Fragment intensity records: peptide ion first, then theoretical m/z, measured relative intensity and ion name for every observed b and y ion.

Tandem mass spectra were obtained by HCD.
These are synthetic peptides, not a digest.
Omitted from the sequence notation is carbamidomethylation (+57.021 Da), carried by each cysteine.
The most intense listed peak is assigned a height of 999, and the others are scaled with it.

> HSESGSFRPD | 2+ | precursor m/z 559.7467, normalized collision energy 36
225.098 : 350 b2
231.098 : 130 y2
354.141 : 40 b3
444.702 : 30 b8^2
493.228 : 40 b9^2
621.299 : 50 y5
678.321 : 80 y6
765.353 : 340 y7
894.395 : 410 y8
981.427 : 999 y9

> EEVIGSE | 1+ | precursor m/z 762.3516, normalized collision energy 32
148.060 : 90 y1
235.092 : 320 y2
259.092 : 999 b2
292.114 : 180 y3
358.161 : 969 b3
405.198 : 230 y4
471.245 : 50 b4

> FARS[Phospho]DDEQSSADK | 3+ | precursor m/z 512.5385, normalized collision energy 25
147.113 : 80 y1
219.113 : 50 b2
254.124 : 50 y5^2
262.140 : 80 y2
318.153 : 60 y6^2
329.123 : 40 b5^2
333.177 : 90 y3
382.675 : 40 y7^2
386.637 : 300 b6^2
420.209 : 320 y4
451.158 : 250 b7^2
507.241 : 999 y5
515.187 : 260 b8^2
558.703 : 60 b9^2
635.299 : 360 y6
657.239 : 60 b5
659.251 : 80 y11^2
694.770 : 180 y12^2
764.342 : 80 y7
772.266 : 210 b6
901.309 : 260 b7

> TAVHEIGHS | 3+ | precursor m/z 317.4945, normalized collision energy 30
106.050 : 130 y1
173.092 : 70 b2
243.109 : 240 y2
300.130 : 270 y3
340.162 : 999 y6^2
389.696 : 140 y7^2
409.219 : 80 b4
413.214 : 250 y4
425.214 : 80 y8^2
542.257 : 190 y5
679.316 : 220 y6

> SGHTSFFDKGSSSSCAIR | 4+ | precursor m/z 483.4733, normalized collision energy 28
145.061 : 20 b2
175.119 : 230 y1
180.124 : 20 y3^2
260.139 : 170 y4^2
282.120 : 90 b3
288.203 : 330 y2
303.655 : 110 y5^2
359.240 : 999 y3
382.672 : 10 b7^2
383.167 : 90 b4
440.185 : 30 b8^2
470.199 : 60 b5
504.233 : 20 b9^2
519.271 : 809 y4
526.761 : 20 y10^2
532.743 : 30 b10^2
576.259 : 120 b11^2
584.275 : 40 y11^2
606.303 : 280 y5
617.268 : 130 b6
619.775 : 120 b12^2
657.809 : 50 y12^2
663.291 : 80 b13^2
693.335 : 30 y6
706.807 : 40 b14^2
764.336 : 100 b7
879.363 : 140 b8
924.420 : 20 y9
1007.458 : 20 b9

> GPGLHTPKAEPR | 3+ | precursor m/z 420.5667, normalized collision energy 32
155.081 : 280 b2
175.119 : 120 y1
212.103 : 150 b3
272.172 : 509 y2
300.677 : 40 y5^2
349.203 : 220 y6^2
399.727 : 110 y7^2
401.214 : 90 y3
462.246 : 50 b5
468.257 : 160 y8^2
472.251 : 490 y4
524.799 : 70 y9^2
553.309 : 699 y10^2
563.294 : 40 b6
600.346 : 140 y5
601.836 : 40 y11^2
697.399 : 999 y6
798.447 : 250 y7
935.506 : 20 y8

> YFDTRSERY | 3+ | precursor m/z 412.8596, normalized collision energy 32
182.081 : 40 y1
338.182 : 40 y2
355.683 : 20 y5^2
406.206 : 999 y6^2
463.720 : 320 y7^2
467.225 : 10 y3
528.249 : 20 b8^2
537.254 : 599 y8^2
554.257 : 80 y4

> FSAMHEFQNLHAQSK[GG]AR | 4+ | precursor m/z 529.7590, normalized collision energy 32
175.119 : 110 y1
235.108 : 160 b2
246.156 : 40 y2
287.626 : 30 b5^2
456.244 : 300 y7^2
512.786 : 70 y8^2
560.617 : 739 y13^3
569.807 : 90 y9^2
575.326 : 210 y4
604.297 : 280 y14^3
627.976 : 310 y15^3
633.837 : 90 y10^2
656.987 : 999 y16^3
703.385 : 330 y5
707.371 : 370 y11^2
771.892 : 460 y12^2
774.422 : 709 y6
840.422 : 370 y13^2
905.942 : 50 y14^2
911.481 : 340 y7
971.455 : 30 b16^2
1024.565 : 50 y8